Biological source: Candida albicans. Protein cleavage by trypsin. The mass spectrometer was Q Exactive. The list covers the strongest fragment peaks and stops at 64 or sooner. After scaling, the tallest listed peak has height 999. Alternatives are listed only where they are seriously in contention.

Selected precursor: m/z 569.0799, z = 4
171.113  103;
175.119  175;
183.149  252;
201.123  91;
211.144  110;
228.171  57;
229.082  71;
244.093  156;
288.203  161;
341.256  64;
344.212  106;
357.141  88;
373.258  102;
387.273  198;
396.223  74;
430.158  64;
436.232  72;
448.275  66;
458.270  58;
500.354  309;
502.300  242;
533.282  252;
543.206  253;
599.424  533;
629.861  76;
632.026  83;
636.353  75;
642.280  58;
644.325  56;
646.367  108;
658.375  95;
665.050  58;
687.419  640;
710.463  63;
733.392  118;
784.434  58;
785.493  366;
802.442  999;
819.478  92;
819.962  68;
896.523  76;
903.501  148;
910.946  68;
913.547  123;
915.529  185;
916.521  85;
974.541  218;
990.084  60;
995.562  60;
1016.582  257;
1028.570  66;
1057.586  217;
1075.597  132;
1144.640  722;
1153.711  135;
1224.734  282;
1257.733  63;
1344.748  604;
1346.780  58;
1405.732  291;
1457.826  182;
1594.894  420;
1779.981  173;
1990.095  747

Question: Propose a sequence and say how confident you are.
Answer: LGLPIGQHISIGATIDGKEVVR (99%)

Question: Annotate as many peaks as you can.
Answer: 175.119 = y1 | 373.258 = y3 | 502.300 = y4 | 687.419 = y6 | 344.212 = y6 2+ | 802.442 = y7 | 915.529 = y8 | 458.270 = y8 2+ | 1144.640 = y11 | 1344.748 = y13 | 1457.826 = y14 | 1594.894 = y15 | 1779.981 = y17 | 1990.095 = y19 | 995.562 = y19 2+ | 171.113 = b2 | 1016.582 = b10 | 1257.733 = b13 | 784.434 = y7-H2O | 183.149 = internal LP-CO | 201.123 = internal IS | 211.144 = internal LP | 396.223 = internal PIGQ | 436.232 = internal IGQH | 533.282 = internal PIGQH | 646.367 = internal PIGQHI

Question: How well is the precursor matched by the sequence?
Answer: A theoretical m/z of 569.0799 puts the error at +0.1 ppm.

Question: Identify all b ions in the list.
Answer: b2, b10 and b13.

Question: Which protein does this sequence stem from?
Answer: NADH-cytochrome b5 reductase 1 (CBR1, Q59P03), residues 82 to 103.